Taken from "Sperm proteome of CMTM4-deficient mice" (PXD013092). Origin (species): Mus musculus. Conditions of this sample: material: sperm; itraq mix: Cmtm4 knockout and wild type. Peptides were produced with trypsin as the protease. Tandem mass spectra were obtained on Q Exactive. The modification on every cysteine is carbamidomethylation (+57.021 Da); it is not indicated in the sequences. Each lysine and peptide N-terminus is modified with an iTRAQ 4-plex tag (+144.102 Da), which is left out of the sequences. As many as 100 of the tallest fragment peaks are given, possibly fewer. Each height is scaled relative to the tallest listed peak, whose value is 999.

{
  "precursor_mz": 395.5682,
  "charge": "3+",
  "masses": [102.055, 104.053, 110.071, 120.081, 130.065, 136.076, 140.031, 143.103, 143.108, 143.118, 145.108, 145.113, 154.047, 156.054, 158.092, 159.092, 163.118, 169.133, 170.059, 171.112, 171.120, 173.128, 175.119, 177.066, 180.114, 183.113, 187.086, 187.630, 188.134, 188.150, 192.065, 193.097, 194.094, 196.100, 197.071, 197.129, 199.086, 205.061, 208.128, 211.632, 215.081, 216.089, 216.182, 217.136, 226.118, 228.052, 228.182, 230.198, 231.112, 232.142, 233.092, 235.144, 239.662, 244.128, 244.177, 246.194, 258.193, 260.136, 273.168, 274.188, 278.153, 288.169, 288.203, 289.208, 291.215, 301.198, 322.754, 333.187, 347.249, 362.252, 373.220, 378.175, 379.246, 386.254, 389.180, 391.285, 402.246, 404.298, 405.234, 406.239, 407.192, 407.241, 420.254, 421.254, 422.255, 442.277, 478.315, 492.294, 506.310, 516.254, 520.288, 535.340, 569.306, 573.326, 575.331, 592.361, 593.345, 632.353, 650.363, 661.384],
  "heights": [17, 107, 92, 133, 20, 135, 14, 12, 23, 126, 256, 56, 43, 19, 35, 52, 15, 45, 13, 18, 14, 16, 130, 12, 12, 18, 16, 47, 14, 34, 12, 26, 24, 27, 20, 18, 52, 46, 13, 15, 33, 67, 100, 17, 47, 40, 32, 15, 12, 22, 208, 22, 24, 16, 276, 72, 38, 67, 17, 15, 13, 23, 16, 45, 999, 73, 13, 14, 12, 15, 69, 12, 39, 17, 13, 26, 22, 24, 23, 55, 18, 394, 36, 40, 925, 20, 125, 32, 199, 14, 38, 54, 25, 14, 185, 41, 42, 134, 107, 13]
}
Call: VYVSGLMK [99%]
Chemical formula: C49[13C]6H93N11[15N]2O13S; Monoisotopic mass: 1183.6879 Da; Intensity explained: 64%; Bond coverage: 7 of 7; Protein match: Adipocyte plasma membrane-associated protein (Apmap, Q9D7N9); Position in protein: 283-290; Organism: Mus musculus; Order taken from the database: none
Fragment ions:
imm. M: 104.053
imm. Y: 136.076
int GL-CO: 143.118
cleaved tag: 145.108
int GL: 171.112
y2(2+): 211.632
a1: 216.182
int VSG-H2O: 226.118
int VSG: 244.128
b1: 244.177
y1-NH3: 274.188
y4-NH3(2+): 288.169
y1: 291.215
a2: 379.246
int YVSG: 407.192
b2: 407.241
y2: 422.255
a3: 478.315
b3: 506.310
y3: 535.340
b4-H2O: 575.331
y4: 592.361
b4: 593.345
b5-H2O: 632.353
b5: 650.363
y5-H2O: 661.384